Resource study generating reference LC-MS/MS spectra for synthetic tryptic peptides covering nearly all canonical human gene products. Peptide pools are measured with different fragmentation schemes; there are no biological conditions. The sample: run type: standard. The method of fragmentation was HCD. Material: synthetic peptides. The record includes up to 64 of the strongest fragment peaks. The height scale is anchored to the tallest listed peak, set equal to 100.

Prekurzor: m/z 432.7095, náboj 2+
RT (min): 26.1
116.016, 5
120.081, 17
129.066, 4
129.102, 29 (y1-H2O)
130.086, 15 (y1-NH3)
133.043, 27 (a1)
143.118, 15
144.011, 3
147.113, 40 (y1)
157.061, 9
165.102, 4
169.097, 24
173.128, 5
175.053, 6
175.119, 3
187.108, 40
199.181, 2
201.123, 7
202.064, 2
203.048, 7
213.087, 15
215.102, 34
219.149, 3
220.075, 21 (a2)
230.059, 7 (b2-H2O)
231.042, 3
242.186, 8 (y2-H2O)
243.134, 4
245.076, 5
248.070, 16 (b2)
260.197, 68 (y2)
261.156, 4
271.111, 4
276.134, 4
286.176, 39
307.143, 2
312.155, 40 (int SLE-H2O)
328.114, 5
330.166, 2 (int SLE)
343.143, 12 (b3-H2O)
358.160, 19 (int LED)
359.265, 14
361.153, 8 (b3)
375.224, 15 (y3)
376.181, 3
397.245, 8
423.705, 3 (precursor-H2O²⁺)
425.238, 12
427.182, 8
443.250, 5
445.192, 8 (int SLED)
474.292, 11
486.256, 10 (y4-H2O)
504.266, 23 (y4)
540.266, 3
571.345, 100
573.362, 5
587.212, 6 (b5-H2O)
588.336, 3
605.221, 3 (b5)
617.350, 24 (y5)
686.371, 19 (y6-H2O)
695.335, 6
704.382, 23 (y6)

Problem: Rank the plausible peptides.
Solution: C[+57.0215]SLEDLK
P(correct): 99%

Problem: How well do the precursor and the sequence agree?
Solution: With a calculated m/z of 432.7102, the error comes to -1.6 ppm.

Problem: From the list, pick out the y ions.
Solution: y1, y2, y3, y4, y5 and y6.

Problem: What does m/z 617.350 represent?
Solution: The ion at m/z 617.350 is y5, corresponding to the last 5 residues (LEDLK), charge 1+.

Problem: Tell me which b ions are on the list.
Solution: b2, b3 and b5.